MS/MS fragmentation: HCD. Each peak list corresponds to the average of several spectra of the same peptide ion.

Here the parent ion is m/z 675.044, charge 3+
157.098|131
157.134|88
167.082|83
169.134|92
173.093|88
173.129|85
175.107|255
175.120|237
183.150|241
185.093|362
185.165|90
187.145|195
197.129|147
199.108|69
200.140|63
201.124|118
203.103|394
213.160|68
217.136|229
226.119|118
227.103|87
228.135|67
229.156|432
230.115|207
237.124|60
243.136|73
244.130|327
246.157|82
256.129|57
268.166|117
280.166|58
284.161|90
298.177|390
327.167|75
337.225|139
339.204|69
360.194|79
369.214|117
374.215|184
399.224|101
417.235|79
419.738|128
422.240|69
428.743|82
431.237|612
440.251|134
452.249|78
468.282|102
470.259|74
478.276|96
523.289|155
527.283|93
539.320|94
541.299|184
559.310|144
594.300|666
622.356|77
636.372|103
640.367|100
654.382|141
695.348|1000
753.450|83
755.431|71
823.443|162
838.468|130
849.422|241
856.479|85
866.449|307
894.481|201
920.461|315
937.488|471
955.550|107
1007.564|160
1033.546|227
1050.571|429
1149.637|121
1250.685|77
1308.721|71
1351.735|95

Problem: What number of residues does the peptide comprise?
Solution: 20 amino acid residues.

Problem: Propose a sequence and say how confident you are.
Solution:
  TTLTAAITTVLAK[Carbamyl]TYGGAAR - secure

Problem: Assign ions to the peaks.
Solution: y1 (175.120), y2 (246.157), y4 (374.215), y5 (431.237), y6 (594.300), y7 (695.348), y8 (866.449), y9 (937.488), y10 (1050.571), y11 (1149.637), y12 (1250.685), y13 (1351.735), b2 (203.103), b4 (417.235), b6 (559.310), y8-17 (849.422), y9-17 (920.461), y10-17 (1033.546), b2-18 (185.093), b3-18 (298.177), b4-18 (399.224), b5-18 (470.259), b6-18 (541.299), b7-18 (654.382), b8-18 (755.431), b9-18 (856.479), b10-18 (955.550), a2 (175.107), internal TA (173.093), internal TV-28 (173.129), internal VL-28 (185.165), internal TV (201.124), internal VL (213.160), internal TAA-18 (226.119), internal TAA (244.130)

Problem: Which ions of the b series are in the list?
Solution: b2, b4 and b6.

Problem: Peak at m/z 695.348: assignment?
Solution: m/z 695.348: y7, the last 7 residues (TYGGAAR), charge 1+.

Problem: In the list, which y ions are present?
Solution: y1, y2, y4, y5, y6, y7, y8, y9, y10, y11, y12 and y13.